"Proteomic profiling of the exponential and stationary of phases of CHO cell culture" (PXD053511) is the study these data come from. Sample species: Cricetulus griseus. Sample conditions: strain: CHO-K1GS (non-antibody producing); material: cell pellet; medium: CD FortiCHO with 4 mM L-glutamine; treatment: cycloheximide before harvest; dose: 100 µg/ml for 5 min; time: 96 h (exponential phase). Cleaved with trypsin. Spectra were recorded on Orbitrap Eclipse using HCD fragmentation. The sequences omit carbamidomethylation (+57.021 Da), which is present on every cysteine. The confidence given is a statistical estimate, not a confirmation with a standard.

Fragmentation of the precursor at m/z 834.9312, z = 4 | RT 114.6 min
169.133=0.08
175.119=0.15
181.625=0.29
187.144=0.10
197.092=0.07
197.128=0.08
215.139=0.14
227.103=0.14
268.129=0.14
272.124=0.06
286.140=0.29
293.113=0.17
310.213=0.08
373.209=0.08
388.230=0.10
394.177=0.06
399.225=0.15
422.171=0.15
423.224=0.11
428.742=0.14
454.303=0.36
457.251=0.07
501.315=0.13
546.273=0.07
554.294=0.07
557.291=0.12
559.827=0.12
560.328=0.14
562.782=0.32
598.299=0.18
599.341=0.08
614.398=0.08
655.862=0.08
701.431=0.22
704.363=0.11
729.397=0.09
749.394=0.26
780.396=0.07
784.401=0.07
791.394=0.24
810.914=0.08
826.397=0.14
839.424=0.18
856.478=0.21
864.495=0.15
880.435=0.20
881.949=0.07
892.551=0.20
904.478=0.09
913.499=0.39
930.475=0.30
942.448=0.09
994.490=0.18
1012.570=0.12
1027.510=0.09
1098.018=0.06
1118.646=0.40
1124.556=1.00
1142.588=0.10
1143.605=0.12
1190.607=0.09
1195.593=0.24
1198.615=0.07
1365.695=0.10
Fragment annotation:
373.209 → y3
557.291 → y5
704.363 → y6
791.394 → y7
904.478 → y8
881.949 → y16++
930.475 → y17++
826.397 → b8
994.490 → b10
1190.607 → b12
1198.615 → y23-H2O++
Possible identities:
* ILDPNSGEPAPVLSSPPPTDLSTFLSFPSPEK | 0.90
Mods: none | Molecular formula: C152H234N34O50 | Error: +4.3 ppm | Measured neutral mass: 3335.696 Da | Residues whose order the peaks leave open: I1-E8, P9-A10, P11-V12, L13-S15, P17-F24, P28-S29, P30-K32